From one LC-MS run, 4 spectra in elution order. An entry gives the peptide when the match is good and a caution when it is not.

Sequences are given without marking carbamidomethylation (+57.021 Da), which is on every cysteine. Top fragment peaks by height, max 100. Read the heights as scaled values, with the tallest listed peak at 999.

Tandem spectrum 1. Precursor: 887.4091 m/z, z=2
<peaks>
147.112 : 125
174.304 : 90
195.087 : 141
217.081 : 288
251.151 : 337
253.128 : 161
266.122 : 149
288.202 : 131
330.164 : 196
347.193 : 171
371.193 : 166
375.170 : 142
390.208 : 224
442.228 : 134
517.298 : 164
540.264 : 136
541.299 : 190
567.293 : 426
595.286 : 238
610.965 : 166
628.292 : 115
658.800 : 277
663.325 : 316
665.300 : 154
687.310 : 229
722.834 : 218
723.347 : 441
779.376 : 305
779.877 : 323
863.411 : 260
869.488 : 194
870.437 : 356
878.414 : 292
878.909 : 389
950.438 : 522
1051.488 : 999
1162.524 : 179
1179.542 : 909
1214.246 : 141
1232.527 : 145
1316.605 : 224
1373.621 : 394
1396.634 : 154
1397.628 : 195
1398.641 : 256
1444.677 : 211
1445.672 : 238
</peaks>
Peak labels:
- y4, 390.208
- y6 +SW, 663.325
- y8 +AE, 863.411
- y9 +S, 950.438
- y10 +T, 1051.488
- y11 +Q, 1179.542
- y12 +H, 1316.605
- y12(2+), 658.800
- y13 +G, 1373.621
- y13(2+), 687.310
- y14 +A, 1444.677
- y14(2+), 722.834
- y15(2+) +L, 779.376
- b2 +SE, 217.081
- b3 +L, 330.164
- b6 +AGH, 595.286
- b7 +Q, 723.347
- y11-NH3, 1162.524
- a6, 567.293
- p-H2O(2+), 878.414
- p-NH3(2+), 878.909
- internal GH, 195.087
- internal ELAG, 371.193
- y15(2+)+i, 779.877
- y14+i, 1445.672
Candidate sequences:
#1 SELAGHQTSAESWGTGR (prob. 0.99)
Intensity explained: 69%
Cleavages seen: 10 of 16
Protein's organism: Homo sapiens
Peptide ends: one end was not made by the enzyme

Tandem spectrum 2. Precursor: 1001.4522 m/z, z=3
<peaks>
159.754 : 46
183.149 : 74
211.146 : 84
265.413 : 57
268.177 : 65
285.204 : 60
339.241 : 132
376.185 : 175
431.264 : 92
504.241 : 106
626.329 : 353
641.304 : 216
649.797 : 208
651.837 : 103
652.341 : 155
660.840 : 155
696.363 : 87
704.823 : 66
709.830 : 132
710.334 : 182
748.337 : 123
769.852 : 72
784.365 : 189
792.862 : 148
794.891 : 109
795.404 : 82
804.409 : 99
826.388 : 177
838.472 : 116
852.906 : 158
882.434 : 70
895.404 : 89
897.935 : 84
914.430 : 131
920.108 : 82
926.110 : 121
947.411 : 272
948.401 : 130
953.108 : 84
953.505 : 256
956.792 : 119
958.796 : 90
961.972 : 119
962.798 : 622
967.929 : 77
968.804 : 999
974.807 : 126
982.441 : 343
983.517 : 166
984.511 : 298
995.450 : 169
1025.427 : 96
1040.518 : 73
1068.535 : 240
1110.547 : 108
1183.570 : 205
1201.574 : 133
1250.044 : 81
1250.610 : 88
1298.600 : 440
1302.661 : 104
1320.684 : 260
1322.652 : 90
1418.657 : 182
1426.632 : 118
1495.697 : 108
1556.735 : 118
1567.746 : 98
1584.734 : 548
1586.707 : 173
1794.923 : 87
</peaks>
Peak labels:
- y3 +NDK, 376.185
- y4 +Q, 504.241
- y5 +H, 641.304
- y7 +GQ, 826.388
- y12, 1418.657
- y12(2+), 709.830
- y16(2+), 852.906
- y18(2+) +DD, 967.929
- y19(2+) +D, 1025.427
- b2 +RK, 285.204
- b5 +PED, 626.329
- b7 +VL, 838.472
- b8 +D, 953.505
- b9 +D, 1068.535
- b10 +D, 1183.570
- b11 +D, 1298.600
- b11(2+), 649.797
- b13 +AG, 1426.632
- b15 +SA, 1584.734
- b15(2+), 792.862
- b17(2+) +PL, 897.935
- b18(2+) +K, 961.972
- b23(2+), 1250.044
- y8-H3PO4, 895.404
- y9-H3PO4, 982.441
- y10-H3PO4, 1110.547
- y12-H3PO4, 1320.684
- y12-H3PO4(2+), 660.840
- y13-H3PO4(2+), 696.363
- b2-NH3, 268.177
- b13-H2O(2+), 704.823
- b14-H2O, 1495.697
- b14-H2O(2+), 748.337
- b15-NH3(2+), 784.365
- a15, 1556.735
- p-H3PO4(3+), 968.804
- p-H2O(3+), 995.450
- internal PL-CO, 183.149
- internal PL, 211.146
- internal PLK, 339.241
- y12(2+)+i, 710.334
Candidate sequences:
#1 RKPEDVLDDDDAGSAPLKSS[Phospho]GQHQNDK (prob. 0.85)
#2 RKPEDVLDDDDAGSAPLKS[Phospho]SGQHQNDK (prob. 0.15)
Positional isomers that this scan does not fully resolve.
Intensity explained: 66%
Cleavages seen: 15 of 26
Protein's organism: Homo sapiens

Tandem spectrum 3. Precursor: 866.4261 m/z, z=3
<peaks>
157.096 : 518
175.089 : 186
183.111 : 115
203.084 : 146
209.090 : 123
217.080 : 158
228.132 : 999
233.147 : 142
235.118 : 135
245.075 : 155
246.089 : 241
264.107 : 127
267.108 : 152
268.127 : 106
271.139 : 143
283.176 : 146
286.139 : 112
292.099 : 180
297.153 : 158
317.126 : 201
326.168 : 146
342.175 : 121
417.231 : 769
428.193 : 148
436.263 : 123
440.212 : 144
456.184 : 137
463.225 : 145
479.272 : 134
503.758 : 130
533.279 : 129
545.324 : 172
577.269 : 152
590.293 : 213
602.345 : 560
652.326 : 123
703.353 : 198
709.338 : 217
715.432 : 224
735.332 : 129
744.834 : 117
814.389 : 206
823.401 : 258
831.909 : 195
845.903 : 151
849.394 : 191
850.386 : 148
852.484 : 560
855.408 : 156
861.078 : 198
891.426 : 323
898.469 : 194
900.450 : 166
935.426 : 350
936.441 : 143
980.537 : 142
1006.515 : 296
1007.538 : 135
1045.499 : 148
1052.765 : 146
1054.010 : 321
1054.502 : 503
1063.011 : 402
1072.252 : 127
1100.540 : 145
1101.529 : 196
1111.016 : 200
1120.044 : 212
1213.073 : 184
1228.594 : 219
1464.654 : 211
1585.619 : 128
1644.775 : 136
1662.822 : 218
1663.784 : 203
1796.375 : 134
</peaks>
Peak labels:
- y2 +TI, 233.147
- y4 +PS, 417.231
- y5 +K, 545.324
- y6 +G, 602.345
- y7 +I, 715.432
- y8 +H, 852.484
- y9 +Q, 980.537
- y16, 1662.822
- y16(2+), 831.909
- y17(2+) +H, 900.450
- y20(2+) +PVE, 1063.011
- y21(2+) +N, 1120.044
- y23(3+) +AM, 814.389
- b2 +GV, 157.096
- b3 +A, 228.132
- b9, 935.426
- b15, 1464.654
- y16-NH3(2+), 823.401
- y17-H2O(2+), 891.426
- y20-H2O(2+), 1054.010
- y20-NH3(2+), 1054.502
- b5-NH3, 456.184
- internal AM-CO, 175.089
- internal AM, 203.084
- internal HP, 235.118
- internal MN, 246.089
- internal EH, 267.108
- internal PST-H2O, 268.127
- internal GKP, 283.176
- internal PST, 286.139
- internal AMN, 317.126
- internal PVE, 326.168
- internal HIGK, 436.263
- internal NPVE, 440.212
- internal PVEH, 463.225
Candidate sequences:
#1 GVAMNPVEHPFGGGNH[Oxidation]QHIGKPSTI (prob. 0.60)
#2 GVAMNPVEHP[Oxidation]FGGGNHQHIGKPSTI (prob. 0.40)
Positional isomers that this scan does not fully resolve.
Protein's organism: Homo sapiens

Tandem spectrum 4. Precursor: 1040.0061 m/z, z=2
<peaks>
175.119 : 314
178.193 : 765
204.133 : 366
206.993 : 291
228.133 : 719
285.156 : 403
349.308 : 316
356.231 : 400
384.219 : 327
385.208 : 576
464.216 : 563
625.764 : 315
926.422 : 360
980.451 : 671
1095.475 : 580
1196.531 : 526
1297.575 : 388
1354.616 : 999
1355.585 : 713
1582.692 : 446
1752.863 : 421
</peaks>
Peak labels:
- y2 +GK, 204.133
- y4 +ME, 464.216
- y9, 980.451
- y10 +N[Deamidated], 1095.475
- y11 +T, 1196.531
- y12 +T, 1297.575
- y15 +DLG, 1582.692
- b3 +GAV, 228.133
- b5 +VG, 384.219
- internal VGID, 385.208
Candidate sequences:
#1 GAVVGIDLGTTN[Deamidated]SCVAVMEGK (prob. 0.98)
Intensity explained: 49%
Cleavages seen: 9 of 20
Protein's organism: Homo sapiens

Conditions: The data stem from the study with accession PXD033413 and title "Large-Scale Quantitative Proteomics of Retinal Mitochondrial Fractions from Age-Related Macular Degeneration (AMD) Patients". The specimen is from Homo sapiens. Recorded for this sample: material: retinal pigment epithelium, organelle-enriched fraction; clinical group: no AMD (Minnesota Grading System stage 1). The enzyme used for digestion was trypsin. Data were collected on Orbitrap Fusion Lumos.